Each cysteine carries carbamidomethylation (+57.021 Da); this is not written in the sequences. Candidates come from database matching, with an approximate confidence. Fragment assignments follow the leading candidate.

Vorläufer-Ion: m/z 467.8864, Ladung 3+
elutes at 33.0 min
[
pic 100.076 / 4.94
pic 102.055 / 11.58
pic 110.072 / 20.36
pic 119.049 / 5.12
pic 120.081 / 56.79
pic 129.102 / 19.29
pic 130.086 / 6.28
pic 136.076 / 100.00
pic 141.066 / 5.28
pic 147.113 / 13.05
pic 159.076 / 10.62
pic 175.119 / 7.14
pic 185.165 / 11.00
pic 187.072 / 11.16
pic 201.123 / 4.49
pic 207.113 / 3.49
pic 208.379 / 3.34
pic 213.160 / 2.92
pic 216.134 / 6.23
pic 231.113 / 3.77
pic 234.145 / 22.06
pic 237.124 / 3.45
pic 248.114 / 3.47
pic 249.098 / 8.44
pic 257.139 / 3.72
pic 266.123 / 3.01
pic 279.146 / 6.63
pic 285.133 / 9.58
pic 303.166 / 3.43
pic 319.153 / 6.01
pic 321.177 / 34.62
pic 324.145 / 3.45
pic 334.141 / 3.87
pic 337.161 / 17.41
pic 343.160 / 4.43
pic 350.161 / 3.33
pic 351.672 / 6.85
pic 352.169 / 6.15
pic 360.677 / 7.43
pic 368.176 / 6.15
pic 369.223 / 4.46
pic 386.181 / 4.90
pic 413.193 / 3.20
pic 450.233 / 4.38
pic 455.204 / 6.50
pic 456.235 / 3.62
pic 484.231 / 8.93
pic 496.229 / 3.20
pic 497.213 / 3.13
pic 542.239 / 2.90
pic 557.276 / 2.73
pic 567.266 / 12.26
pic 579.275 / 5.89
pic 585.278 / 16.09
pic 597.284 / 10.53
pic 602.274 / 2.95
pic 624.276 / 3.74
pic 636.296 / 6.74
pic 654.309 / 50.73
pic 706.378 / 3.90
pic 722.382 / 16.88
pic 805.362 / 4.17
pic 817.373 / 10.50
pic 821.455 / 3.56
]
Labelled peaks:
147.11	y1
234.15	y2
321.18	y3
597.28	y5
654.31	y6
817.37	y7
337.16	b3
484.23	b4
585.28	b5
805.36	b7
129.10	y1-H2O
130.09	y1-NH3
216.13	y2-H2O
303.17	y3-H2O
450.23	y4-H2O
579.28	y5-H2O
636.30	y6-H2O
319.15	b3-H2O
567.27	b5-H2O
456.24	a4
159.08	internal GE-CO
187.07	internal GE
257.14	internal HF-CO
266.12	internal QH
285.13	internal HF
334.14	internal GEF
386.18	internal HFT
413.19	internal QHF
102.06	imm E
110.07	imm H
120.08	imm F
136.08	imm Y
Candidate sequences:
  AQHFTYGEFSSK - confident
Mods: none
Chemical formula: C64H88N16O20
Calculated monoisotopic mass: 1400.6361 Da
Backbone bonds with an ion: 8 of 11
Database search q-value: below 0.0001
Protein: Phosphoserine aminotransferase (serC, A0A9R0P6B8)
Position in protein: 97-108
Taxon: Amycolatopsis mediterranei
Precursor neutral mass: 1400.637 Da

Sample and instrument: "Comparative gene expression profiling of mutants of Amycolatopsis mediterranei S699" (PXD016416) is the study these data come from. In terms of species, the sample is from Amycolatopsis mediterranei S699. Recorded for this sample: material: cells. Proteins were digested with trypsin. Measurements were performed with Q Exactive as the instrument.